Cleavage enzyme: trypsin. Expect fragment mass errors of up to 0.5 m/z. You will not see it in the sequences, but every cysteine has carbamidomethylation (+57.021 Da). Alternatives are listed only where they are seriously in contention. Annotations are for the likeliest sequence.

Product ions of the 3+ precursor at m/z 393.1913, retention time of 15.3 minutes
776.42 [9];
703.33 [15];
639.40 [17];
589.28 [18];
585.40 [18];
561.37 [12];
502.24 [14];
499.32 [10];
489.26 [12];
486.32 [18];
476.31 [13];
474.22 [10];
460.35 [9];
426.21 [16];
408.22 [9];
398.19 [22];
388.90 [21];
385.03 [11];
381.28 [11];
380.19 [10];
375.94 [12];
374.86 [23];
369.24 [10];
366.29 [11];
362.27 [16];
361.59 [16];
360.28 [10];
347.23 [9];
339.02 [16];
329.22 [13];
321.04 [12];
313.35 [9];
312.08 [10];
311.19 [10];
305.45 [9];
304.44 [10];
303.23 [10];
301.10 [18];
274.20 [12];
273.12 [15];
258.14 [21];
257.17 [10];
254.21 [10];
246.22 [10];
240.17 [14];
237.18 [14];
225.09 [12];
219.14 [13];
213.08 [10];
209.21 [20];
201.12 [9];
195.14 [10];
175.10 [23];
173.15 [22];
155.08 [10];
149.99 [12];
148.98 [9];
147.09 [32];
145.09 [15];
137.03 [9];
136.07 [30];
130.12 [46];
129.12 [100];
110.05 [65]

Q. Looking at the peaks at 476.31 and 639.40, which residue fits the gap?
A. The gap comes to 163.09. The residue that fits is tyrosine (Y), residue mass 163.06.

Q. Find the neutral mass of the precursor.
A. First m/z − 1.00728, then × 3: 1176.552 Da.

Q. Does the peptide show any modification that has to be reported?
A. Modifications to report: none.

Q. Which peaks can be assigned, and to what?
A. 147.09 -> y1 +K | 362.27 -> y3 +SQ | 476.31 -> y4 +N | 639.40 -> y5 +Y | 776.42 -> y6 +H | 388.90 -> y6++ | 489.26 -> y9++ +GGS | 201.12 -> b2 +LS | 258.14 -> b3 +G | 129.12 -> y1-H2O | 240.17 -> b3-H2O | 173.15 -> a2 | 110.05 -> H immonium | 136.07 -> Y immonium

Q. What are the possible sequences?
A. LSGGSHYNSQK [very high, 99%]

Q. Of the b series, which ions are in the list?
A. b2 and b3.

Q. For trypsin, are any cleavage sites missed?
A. It has none.

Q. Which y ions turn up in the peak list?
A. y1, y3, y4, y5, y6 and y9.

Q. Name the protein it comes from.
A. Protein FAM76A (Fam76a, Q922G2), residues 163 to 173.